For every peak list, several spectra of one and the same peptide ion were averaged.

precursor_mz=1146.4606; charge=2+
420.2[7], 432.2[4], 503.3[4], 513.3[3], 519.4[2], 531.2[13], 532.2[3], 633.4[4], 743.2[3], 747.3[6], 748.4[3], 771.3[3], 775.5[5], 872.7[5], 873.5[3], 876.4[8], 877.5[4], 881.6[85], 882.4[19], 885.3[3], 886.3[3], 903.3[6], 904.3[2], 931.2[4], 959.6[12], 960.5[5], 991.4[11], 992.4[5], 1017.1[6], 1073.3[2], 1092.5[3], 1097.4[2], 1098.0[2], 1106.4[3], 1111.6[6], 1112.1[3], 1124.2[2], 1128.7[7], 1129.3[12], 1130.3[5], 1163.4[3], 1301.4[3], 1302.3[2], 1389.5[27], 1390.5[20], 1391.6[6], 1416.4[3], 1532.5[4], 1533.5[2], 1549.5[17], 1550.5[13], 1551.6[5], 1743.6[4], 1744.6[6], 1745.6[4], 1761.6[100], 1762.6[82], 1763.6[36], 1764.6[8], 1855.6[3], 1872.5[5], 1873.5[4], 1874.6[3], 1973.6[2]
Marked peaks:
m/z 420.2: y_4
m/z 633.4: y_6 +NV
m/z 747.3: y_7 +N
m/z 876.4: y_8 +E
m/z 991.4: y_9 +D
m/z 1106.4: y_10 +D
m/z 1163.4: y_11 +G
m/z 1389.5: y_13 +PE
m/z 1549.5: y_14 +C(cam)
m/z 1761.6: y_16 +PD
m/z 881.6: y_16++
m/z 959.6: y_18++ +GV
m/z 432.2: b_4
m/z 531.2: b_5 +V
m/z 743.2: b_7 +PD
m/z 903.3: b_8 +C(cam)
m/z 1129.3: b_10 +PE
m/z 1301.4: b_12 +GD
m/z 1416.4: b_13 +D
m/z 1872.5: b_17
m/z 1973.6: b_18 +T
m/z 1532.5: y_14-NH3
m/z 1743.6: y_16-H2O
m/z 1744.6: y_16-NH3
m/z 885.3: b_8-H2O
m/z 1855.6: b_17-NH3
m/z 503.3: a_5
m/z 532.2: b_5 13C
m/z 748.4: y_7 13C
m/z 877.5: y_8 13C
m/z 904.3: b_8 13C
m/z 992.4: y_9 13C
m/z 1130.3: b_10 13C
m/z 1302.3: b_12 13C
m/z 1390.5: y_13 13C
m/z 1533.5: y_14-NH3 13C
m/z 1550.5: y_14 13C
m/z 1762.6: y_16 13C
m/z 1873.5: b_17 13C
Candidate sequences: {"VC(cam)DGVPDC(cam)PEGDDENNVTSGR": 0.99}
Molecular formula: C88H138N28O40S2
Matched intensity: 77%
Protein match: Low-density lipoprotein receptor-related protein 2 (Lrp2, P98158)
Residues: 284-304
Protein's organism: Rattus norvegicus
Order taken from the database: V1-D3, P6-D7, P9-E10, N16-V17, S19-R21

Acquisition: Taxon: Rattus norvegicus. These are CID spectra. Fragment tolerance: 0.5 m/z.